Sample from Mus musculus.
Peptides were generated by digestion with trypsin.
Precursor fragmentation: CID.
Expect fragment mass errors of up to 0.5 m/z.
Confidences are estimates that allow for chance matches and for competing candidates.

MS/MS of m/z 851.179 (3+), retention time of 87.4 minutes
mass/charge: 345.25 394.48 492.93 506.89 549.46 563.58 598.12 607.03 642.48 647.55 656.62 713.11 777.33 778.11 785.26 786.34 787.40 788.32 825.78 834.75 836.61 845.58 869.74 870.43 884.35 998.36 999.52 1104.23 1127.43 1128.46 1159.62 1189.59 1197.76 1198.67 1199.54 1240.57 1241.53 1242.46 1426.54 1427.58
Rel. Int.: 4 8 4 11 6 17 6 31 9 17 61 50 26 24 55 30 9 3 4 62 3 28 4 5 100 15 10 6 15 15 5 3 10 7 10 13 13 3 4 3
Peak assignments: y7 (785.26) | y8 +V (884.35) | y9 +N (998.36) | y10 +E (1127.43) | y11 +I (1240.57) | y13 +SV (1426.54) | b6²⁺ (506.89) | b8²⁺ +LS (607.03) | b9²⁺ +V (656.62) | b10²⁺ +I (713.11) | b11²⁺ +E (777.33) | b17²⁺ (1104.23) | b19²⁺ +GL (1189.59) | y16²⁺ or b12²⁺ (834.75) | y7 M+1 (786.34) | y9 M+1 (999.52) | y13 M+1 (1427.58)
First choice: [TMT6plex]-SLK[TMT6plex]PGALSVIENVPTIEGLR [99%]
Modified residues: a TMT 6/10/11-plex tag on the N-terminus and a TMT 6/10/11-plex tag on K3; Elemental formula: C109[13C]8H201N27[15N]2O33; Explained intensity: 70%; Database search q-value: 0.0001; Neutral mass: 2550.515 Da